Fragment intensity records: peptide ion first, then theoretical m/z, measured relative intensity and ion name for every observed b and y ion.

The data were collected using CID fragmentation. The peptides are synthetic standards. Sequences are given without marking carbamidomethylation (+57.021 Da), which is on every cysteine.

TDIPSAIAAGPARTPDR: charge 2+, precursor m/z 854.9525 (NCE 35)
	690.373 : 6 y_14^2
	746.915 : 100 y_15^2
	994.520 : 3 b_11
	1534.786 : 5 b_16

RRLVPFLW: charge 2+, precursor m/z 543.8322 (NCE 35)
	205.097 : 24 y_1
	263.185 : 4 b_4^2
	311.711 : 10 b_5^2
	313.210 : 5 b_2
	318.181 : 24 y_2
	385.245 : 72 b_6^2
	426.294 : 4 b_3
	441.787 : 100 b_7^2
	465.250 : 2 y_3
	465.782 : 5 y_7^2
	525.362 : 34 b_4
	562.302 : 25 y_4
	622.415 : 2 b_5
	661.371 : 7 y_5
	769.483 : 20 b_6
	882.567 : 13 b_7
	930.556 : 3 y_7

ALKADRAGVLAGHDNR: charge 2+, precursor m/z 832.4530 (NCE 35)
	289.162 : 55 y_2
	384.261 : 3 b_4
	404.189 : 3 y_3
	499.287 : 7 b_5
	541.248 : 3 y_4
	583.313 : 59 y_11^2
	598.269 : 7 y_5
	630.862 : 2 b_13^2
	640.826 : 4 y_12^2
	655.389 : 9 b_6
	669.306 : 8 y_6
	676.345 : 5 y_13^2
	688.376 : 6 b_14^2
	726.426 : 4 b_7
	740.392 : 5 y_14^2
	745.397 : 9 b_15^2
	782.390 : 9 y_7
	783.447 : 10 b_8
	796.934 : 2 y_15^2
	881.459 : 4 y_8
	882.516 : 7 b_9
	938.480 : 13 y_9
	995.600 : 7 b_10
	1009.517 : 21 y_10
	1066.637 : 10 b_11
	1123.658 : 7 b_12
	1165.619 : 6 y_11
	1260.717 : 8 b_13
	1375.744 : 100 b_14
	1489.787 : 6 b_15

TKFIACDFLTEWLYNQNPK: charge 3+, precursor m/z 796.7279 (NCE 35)
	230.150 : 2 b_2
	244.166 : 5 y_2
	358.208 : 16 y_3
	382.190 : 1 y_6^2
	438.732 : 2 y_7^2
	486.267 : 10 y_4
	490.302 : 3 b_4
	492.236 : 1 b_8^2
	531.772 : 11 y_8^2
	561.340 : 4 b_5
	596.293 : 2 y_9^2
	599.302 : 2 b_10^2
	600.310 : 40 y_5
	646.817 : 5 y_10^2
	663.824 : 6 b_11^2
	721.370 : 6 b_6
	756.863 : 25 b_12^2
	763.373 : 100 y_6
	776.893 : 3 y_12^2
	813.405 : 21 b_13^2
	834.407 : 1 y_13^2
	876.457 : 25 y_7
	894.937 : 13 b_14^2
	914.422 : 2 y_14^2
	949.941 : 3 y_15^2
	951.958 : 6 b_15^2
	983.466 : 3 b_8
	1015.988 : 34 b_16^2
	1062.537 : 15 y_8
	1073.009 : 34 b_17^2
	1080.017 : 3 y_17^2
	1096.550 : 5 b_9
	1121.536 : 3 b_18^2
	1191.579 : 3 y_9
	1197.597 : 3 b_10
	1292.627 : 2 y_10
	1326.640 : 6 b_11
	1512.719 : 2 b_12

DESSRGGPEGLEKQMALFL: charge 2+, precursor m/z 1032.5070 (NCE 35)
	332.109 : 1 b_3
	392.254 : 2 y_3
	458.194 : 2 b_9^2
	463.292 : 3 y_4
	486.704 : 2 b_10^2
	543.247 : 3 b_11^2
	575.242 : 14 b_5
	594.332 : 3 y_5
	607.768 : 2 b_12^2
	632.263 : 9 b_6
	671.815 : 11 b_13^2
	688.368 : 3 y_12^2
	689.285 : 23 b_7
	716.879 : 6 y_13^2
	722.391 : 5 y_6
	735.845 : 19 b_14^2
	745.390 : 7 y_14^2
	786.338 : 13 b_8
	801.365 : 18 b_15^2
	823.440 : 11 y_15^2
	836.883 : 17 b_16^2
	850.486 : 22 y_7
	866.956 : 15 y_16^2
	893.425 : 47 b_17^2
	910.472 : 50 y_17^2
	915.380 : 71 b_9
	966.960 : 100 b_18^2
	972.402 : 17 b_10
	974.993 : 93 y_18^2
	979.528 : 11 y_8
	1085.486 : 57 b_11
	1092.612 : 3 y_9
	1149.634 : 19 y_10
	1214.528 : 82 b_12
	1278.676 : 7 y_11
	1342.623 : 29 b_13
	1375.729 : 8 y_12
	1432.750 : 5 y_13
	1470.682 : 14 b_14
	1489.772 : 6 y_14
	1601.722 : 6 b_15
	1672.760 : 3 b_16
	1785.844 : 2 b_17

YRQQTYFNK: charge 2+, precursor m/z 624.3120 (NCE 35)
	261.156 : 27 y_2
	320.172 : 9 b_2
	408.224 : 27 y_3
	420.704 : 2 b_6^2
	448.230 : 6 b_3
	494.238 : 1 b_7^2
	542.780 : 12 y_8^2
	551.259 : 4 b_8^2
	571.287 : 19 y_4
	576.289 : 27 b_4
	672.335 : 11 y_5
	677.337 : 31 b_5
	800.394 : 7 y_6
	840.400 : 89 b_6
	928.452 : 11 y_7
	987.468 : 100 b_7
	1084.553 : 5 y_8
	1101.511 : 57 b_8

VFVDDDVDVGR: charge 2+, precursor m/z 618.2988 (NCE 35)
	232.140 : 7 y_2
	247.144 : 32 b_2
	331.209 : 8 y_3
	346.213 : 10 b_3
	446.236 : 18 y_4
	461.239 : 7 b_4
	495.230 : 11 y_9^2
	545.304 : 10 y_5
	568.765 : 18 y_10^2
	576.266 : 7 b_5
	660.331 : 11 y_6
	691.293 : 6 b_6
	775.358 : 18 y_7
	790.362 : 8 b_7
	890.385 : 59 y_8
	905.389 : 7 b_8
	989.453 : 100 y_9
	1004.457 : 7 b_9
	1136.522 : 2 y_10